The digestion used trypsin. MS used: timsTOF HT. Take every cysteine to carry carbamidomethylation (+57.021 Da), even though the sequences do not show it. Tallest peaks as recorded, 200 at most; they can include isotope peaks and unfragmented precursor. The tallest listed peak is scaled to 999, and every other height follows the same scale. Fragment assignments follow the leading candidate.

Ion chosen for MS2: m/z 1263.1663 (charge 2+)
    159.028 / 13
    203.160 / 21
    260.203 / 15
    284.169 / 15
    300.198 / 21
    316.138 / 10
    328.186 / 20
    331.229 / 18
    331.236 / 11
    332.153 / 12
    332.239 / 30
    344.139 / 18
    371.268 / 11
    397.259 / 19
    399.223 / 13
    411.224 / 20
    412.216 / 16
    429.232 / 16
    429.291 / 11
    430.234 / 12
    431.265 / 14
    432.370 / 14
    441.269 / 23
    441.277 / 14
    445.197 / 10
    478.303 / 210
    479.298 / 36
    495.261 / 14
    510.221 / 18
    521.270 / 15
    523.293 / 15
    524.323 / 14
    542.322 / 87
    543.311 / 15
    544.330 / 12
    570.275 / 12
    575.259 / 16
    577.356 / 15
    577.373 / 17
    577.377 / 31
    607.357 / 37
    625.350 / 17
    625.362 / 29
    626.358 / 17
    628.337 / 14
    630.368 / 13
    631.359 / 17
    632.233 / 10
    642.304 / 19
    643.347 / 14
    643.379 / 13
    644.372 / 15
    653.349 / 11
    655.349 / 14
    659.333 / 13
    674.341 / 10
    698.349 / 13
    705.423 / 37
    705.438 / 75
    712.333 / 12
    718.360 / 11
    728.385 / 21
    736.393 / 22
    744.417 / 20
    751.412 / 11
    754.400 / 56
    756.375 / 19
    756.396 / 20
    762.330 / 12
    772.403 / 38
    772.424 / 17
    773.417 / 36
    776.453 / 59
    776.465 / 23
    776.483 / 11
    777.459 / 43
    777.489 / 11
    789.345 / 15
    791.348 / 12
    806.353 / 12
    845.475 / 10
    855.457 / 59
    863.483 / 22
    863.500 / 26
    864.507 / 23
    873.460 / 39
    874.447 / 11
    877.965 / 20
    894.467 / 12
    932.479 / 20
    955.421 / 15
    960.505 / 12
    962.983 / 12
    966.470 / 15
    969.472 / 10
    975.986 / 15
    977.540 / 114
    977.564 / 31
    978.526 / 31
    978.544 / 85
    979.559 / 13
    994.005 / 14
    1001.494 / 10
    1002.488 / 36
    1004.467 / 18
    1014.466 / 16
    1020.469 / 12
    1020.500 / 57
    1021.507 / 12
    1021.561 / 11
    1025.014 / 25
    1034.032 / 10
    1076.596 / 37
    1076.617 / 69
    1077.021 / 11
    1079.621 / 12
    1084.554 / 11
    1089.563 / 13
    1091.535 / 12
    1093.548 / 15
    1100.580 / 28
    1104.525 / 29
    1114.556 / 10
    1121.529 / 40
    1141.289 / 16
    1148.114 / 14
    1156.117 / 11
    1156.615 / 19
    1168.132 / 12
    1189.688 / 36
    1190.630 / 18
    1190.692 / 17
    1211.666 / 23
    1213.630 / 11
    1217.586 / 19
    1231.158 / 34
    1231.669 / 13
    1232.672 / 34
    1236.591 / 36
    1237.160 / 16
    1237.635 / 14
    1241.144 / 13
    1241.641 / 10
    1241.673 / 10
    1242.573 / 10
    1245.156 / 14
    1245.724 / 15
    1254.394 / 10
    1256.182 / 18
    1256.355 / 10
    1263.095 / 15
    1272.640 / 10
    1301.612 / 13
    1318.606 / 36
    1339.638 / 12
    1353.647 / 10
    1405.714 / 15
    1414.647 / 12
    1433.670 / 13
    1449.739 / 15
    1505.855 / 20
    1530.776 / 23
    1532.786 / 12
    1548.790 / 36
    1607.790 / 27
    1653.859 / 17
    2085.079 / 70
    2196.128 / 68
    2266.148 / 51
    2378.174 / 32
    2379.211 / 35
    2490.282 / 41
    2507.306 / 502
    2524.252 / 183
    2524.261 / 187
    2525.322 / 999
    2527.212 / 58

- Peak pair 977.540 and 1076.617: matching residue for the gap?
  A difference of 99.077 is observed; it matches valine (V), residue mass 99.068.

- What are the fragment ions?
  331.229 y3, 478.303 y4, 577.373 y5, 705.423 y6, 776.465 y7, 863.500 y8, 977.540 y9, 1076.617 y10, 1189.688 y11, 1505.855 y14, 2085.079 y19, 1156.117 y21^2, 1213.630 y22^2, 328.186 b3, 441.269 b4, 542.322 b5, 643.379 b6, 772.403 b7, 873.460 b8, 1020.500 b9, 1121.529 b10, 1449.739 b13, 1548.790 b14, 2266.148 b21, 2379.211 b22, 845.475 y8-18, 960.505 y9-17, 744.417 y14-18^2, 1034.032 y19-18^2, 625.350 b6-18, 754.400 b7-18, 855.457 b8-18, 1002.488 b9-18, 1217.586 b11-18, 1272.640 b12-64, 1318.606 b12-18, 1530.776 b14-18, 300.198 a3, 1093.548 a10, 1231.158 precursor-64^2, 2525.322 precursor, 431.265 internal VFAI, 864.507 y8 M+1, 978.544 y9 M+1, 1021.507 b9 M+1, 1156.615 y21^2 M+1, 1190.692 y11 M+1, 1231.669 precursor-64^2 M+1

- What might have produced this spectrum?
  VDILTTETM(ox)TNTLVNSAQVFAIK - very high, 99%

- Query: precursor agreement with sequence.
  From the calculated m/z, 1263.1620, an error of +3.4 ppm follows.

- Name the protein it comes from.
  Uncharacterized protein (D1632_06710, A0A3M7LAU8), residues 148 to 170 (shared; other genes: 1).

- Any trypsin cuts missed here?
  Missed sites: 0.

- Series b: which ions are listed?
  b3, b4, b5, b6, b7, b8, b9, b10, b13, b14, b21 and b22.